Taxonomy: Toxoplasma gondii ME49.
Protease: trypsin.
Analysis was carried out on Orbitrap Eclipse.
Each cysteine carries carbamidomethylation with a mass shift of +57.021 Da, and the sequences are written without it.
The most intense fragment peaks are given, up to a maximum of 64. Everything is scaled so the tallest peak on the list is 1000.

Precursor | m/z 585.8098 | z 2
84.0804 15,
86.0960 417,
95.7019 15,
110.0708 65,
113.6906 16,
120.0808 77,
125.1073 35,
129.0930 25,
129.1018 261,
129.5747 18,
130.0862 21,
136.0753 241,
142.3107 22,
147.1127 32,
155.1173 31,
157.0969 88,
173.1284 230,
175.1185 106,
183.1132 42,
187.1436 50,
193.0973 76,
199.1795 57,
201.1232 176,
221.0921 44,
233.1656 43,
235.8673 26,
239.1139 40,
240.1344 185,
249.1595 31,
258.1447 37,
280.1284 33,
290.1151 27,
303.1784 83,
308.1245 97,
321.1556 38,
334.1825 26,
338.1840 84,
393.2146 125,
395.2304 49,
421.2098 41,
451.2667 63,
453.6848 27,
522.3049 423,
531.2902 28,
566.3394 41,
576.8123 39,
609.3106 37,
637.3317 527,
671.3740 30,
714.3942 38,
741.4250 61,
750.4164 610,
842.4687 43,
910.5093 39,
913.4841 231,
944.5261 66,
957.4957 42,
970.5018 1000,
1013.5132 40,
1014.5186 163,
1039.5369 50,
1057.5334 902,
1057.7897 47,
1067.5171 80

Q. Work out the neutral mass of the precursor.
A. From (m/z − 1.00728) × 2 we get 1169.605 Da.

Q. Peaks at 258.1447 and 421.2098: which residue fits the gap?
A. The spacing of 163.0651 matches tyrosine (Y), whose residue mass is 163.0633.

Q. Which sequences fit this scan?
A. LSGYLDALYR
Match confidence: 0.99

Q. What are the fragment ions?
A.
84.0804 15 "unknown",
86.0960 417 "immonium L/I",
95.7019 15 "unknown",
110.0708 65 "unknown",
113.6906 16 "unknown",
120.0808 77 "unknown",
125.1073 35 "unknown",
129.0930 25 "unknown",
129.1018 261 "unknown",
129.5747 18 "unknown",
130.0862 21 "unknown",
136.0753 241 "immonium Y",
142.3107 22 "unknown",
147.1127 32 "unknown",
155.1173 31 "unknown",
157.0969 88 "unknown",
173.1284 230 "a2",
175.1185 106 "y1",
183.1132 42 "b2-H2O",
187.1436 50 "unknown",
193.0973 76 "internal GY-CO",
199.1795 57 "unknown",
201.1232 176 "b2",
221.0921 44 "internal GY",
233.1656 43 "unknown",
235.8673 26 "unknown",
239.1139 40 "unknown",
240.1344 185 "b3-H2O",
249.1595 31 "unknown",
258.1447 37 "b3",
280.1284 33 "unknown",
290.1151 27 "internal SGY-H2O",
303.1784 83 "unknown",
308.1245 97 "internal SGY",
321.1556 38 "y2-NH3",
334.1825 26 "unknown",
338.1840 84 "y2",
393.2146 125 "a4",
395.2304 49 "unknown",
421.2098 41 "b4",
451.2667 63 "y3",
453.6848 27 "unknown",
522.3049 423 "y4",
531.2902 28 "unknown",
566.3394 41 "unknown",
576.8123 39 "precursor-H2O++",
609.3106 37 "unknown",
637.3317 527 "y5",
671.3740 30 "unknown",
714.3942 38 "unknown",
741.4250 61 "unknown",
750.4164 610 "y6",
842.4687 43 "unknown",
910.5093 39 "unknown",
913.4841 231 "y7",
944.5261 66 "unknown",
957.4957 42 "unknown",
970.5018 1000 "y8",
1013.5132 40 "unknown",
1014.5186 163 "unknown",
1039.5369 50 "unknown",
1057.5334 902 "y9",
1057.7897 47 "unknown",
1067.5171 80 "unknown"

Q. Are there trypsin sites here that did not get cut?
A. No missed cleavages.

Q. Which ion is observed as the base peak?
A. Identity of m/z 970.5018: y8 - the last 8 residues (GYLDALYR), charge 1+.